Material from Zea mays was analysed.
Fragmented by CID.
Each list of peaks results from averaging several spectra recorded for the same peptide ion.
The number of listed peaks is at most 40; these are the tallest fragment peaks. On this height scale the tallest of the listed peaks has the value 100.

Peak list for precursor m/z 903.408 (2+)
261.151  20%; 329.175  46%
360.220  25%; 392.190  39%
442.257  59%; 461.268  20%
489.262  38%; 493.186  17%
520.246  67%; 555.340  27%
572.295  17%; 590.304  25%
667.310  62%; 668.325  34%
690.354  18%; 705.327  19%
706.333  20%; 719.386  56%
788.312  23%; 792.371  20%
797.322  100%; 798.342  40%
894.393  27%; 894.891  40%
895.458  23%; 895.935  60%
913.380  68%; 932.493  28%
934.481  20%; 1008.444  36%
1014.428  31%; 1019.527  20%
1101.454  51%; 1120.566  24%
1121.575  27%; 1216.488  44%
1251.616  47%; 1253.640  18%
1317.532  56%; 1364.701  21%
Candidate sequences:
1) LVFETDSTDMFQMNK: high
Mods: none; Elemental formula: C78H120N18O27S2; Bond coverage: 12 of 14; Stretches of unproven order: L1-V2, N14-K15
Ions assigned: 261.151 (y2) | 360.220 (b3) | 392.190 (y3) | 461.268 (a4) | 489.262 (b4) | 493.186 (internal-FETD) | 520.246 (y4) | 572.295 (b5-H2O) | 590.304 (b5) | 667.310 (y5) | 668.325 (y5+i) | 705.327 (b6) | 788.312 (y13-H2O(2+)) | 792.371 (b7) | 797.322 (y13(2+)) | 798.342 (y6) | 894.393 (parent-H2O(2+)) | 894.891 (parent-NH3(2+)) | 913.380 (y7) | 1008.444 (b9) | 1014.428 (y8) | 1101.454 (y9) | 1216.488 (y10) | 1317.532 (y11)